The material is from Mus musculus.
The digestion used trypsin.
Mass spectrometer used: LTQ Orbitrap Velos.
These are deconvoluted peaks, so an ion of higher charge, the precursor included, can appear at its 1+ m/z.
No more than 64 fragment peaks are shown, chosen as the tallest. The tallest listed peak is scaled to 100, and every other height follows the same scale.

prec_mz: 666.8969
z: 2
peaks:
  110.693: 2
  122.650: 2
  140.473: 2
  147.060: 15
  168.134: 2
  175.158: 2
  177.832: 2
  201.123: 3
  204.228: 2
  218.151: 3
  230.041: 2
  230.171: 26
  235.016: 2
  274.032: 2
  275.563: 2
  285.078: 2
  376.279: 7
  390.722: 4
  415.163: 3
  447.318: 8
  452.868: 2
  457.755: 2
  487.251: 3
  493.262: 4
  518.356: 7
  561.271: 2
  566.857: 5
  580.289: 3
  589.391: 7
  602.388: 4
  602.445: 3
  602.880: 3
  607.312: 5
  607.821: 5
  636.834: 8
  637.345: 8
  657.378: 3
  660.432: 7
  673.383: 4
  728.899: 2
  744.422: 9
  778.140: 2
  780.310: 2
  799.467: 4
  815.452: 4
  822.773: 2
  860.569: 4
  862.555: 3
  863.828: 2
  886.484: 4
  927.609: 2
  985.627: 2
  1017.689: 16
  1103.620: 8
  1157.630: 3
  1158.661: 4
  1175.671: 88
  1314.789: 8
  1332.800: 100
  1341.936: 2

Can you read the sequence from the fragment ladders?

The precursor is at m/z 666.8969, its charge is 2+, and its neutral mass is 1331.779 Da.

Reading the y ions from the C-terminus, with water plus a proton (19.018) as the start:
y1 376.279: +357.261 = K(+229.16)
y2 447.318: +71.039 = A
y3 518.356: +71.038 = A
y4 589.391: +71.035 = A
y5 660.432: +71.041 = A
y6 1017.689: +357.257 = K(+229.16)
The last y ion falls 315.10 short of MH+, which corresponds to an unread stretch

With a proton (1.007) as the starting point, the b ladder from the N-terminus reads:
b? 673.383: +672.376 = an unread stretch
b? 744.422: +71.039 = A
b? 815.452: +71.030 = A
b? 886.484: +71.032 = A
Going from the last b ion to the whole peptide (MH+ minus water): 428.29 = maybe A + K(+229.16); order not shown

So far the sequence reads {315.10}K(tmt)AAAAK(tmt), with masses in place of the unread parts.

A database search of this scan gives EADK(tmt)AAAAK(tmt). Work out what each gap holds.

315.10 = EAD (calculated 315.107)
The whole peptide comes to 1331.781 Da, against 1331.779 measured.

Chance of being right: 99%
Fragment matches: 230.171 (tag ion) | 376.279 (y1) | 447.318 (y2) | 518.356 (y3) | 566.857 (y7^2) | 589.391 (y4) | 602.388 (y8^2) | 660.432 (y5) | 673.383 (b4) | 744.422 (b5) | 815.452 (b6) | 886.484 (b7) | 1017.689 (y6) | 1332.800 (precursor)